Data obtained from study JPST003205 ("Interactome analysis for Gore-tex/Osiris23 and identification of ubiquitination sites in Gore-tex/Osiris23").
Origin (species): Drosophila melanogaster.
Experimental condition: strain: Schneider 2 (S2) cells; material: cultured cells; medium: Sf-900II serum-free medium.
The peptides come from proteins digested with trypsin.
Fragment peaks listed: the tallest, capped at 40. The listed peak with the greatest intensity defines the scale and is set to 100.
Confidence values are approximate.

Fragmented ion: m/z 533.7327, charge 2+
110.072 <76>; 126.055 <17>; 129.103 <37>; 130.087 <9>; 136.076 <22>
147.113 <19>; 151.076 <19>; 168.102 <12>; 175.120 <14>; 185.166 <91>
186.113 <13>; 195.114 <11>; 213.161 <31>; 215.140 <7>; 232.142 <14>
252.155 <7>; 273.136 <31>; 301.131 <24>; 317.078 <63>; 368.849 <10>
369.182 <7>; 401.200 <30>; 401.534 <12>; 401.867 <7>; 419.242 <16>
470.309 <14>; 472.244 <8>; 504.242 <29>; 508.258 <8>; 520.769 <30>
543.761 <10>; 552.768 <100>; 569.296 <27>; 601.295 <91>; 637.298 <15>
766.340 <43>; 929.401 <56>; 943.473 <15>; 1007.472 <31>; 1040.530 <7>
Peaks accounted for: 110.072 immonium H | 136.076 immonium Y | 175.120 y1 | 232.142 y2 | 273.136 a2 | 301.131 b2 | 508.258 y4 | 637.298 y5 | 766.340 y6 | 929.401 y7
Candidate sequences:
1. HYEEFEGR, near certain
PTMs: none
Calculated mass: 1065.4516 Da
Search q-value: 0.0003
Protein: THO complex subunit 2 (tho2, E2QCS8)